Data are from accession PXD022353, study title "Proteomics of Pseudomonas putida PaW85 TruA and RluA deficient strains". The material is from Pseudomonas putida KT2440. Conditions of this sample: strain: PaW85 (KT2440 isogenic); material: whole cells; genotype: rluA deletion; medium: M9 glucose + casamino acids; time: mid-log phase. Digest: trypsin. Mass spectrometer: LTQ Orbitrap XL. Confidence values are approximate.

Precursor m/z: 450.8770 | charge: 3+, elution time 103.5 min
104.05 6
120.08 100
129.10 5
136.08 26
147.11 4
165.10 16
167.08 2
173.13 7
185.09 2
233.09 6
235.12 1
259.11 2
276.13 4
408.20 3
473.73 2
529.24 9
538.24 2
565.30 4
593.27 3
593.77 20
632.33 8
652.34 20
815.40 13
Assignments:
M immonium	104.05
F immonium	120.08
y1-H2O+	129.10
Y immonium	136.08
y1+	147.11
b2-NH3+	259.11
b2+	276.13
y6++	408.20
y7++	473.73
y8-H2O++	529.24
y8++	538.24
y4+	565.30
y9-H2O++	593.27
y9-NH3++	593.77
y5+	652.34
y6+	815.40
Proposed peptides:
  FQEMYSFRDK - secure
PTMs: none
Backbone bonds with an ion: 6 of 9
Organism: Pseudomonas putida